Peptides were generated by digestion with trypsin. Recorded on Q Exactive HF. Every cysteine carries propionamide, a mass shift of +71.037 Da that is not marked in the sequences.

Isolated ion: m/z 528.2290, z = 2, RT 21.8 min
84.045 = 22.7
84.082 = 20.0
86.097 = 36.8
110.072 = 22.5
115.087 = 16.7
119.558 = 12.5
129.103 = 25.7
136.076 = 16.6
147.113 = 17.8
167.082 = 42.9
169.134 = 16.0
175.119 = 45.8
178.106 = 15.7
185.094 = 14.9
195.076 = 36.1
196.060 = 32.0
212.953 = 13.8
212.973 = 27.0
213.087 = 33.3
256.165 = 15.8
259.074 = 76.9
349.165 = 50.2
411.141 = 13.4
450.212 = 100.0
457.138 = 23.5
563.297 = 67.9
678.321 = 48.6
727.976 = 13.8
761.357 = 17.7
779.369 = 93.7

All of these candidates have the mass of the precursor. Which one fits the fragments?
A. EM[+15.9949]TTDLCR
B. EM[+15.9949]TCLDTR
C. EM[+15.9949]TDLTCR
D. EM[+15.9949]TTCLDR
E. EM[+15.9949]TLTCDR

Answer: C (EM[+15.9949]TDLTCR). Matched b and y fragment ions: 4 for A, 3 for B, 6 for C, 3 for D and 3 for E.

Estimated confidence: near certain, 99%
Fragment assignments:
ion	m/z
y1+	175.119
y2+	349.165
y3+	450.212
y4+	563.297
y5+	678.321
y6+	779.369
y6-H2O+	761.357
b2-CH4SO+	213.087
b2-H2O+	259.074
E-H2O immonium	84.045
L/I immonium	86.097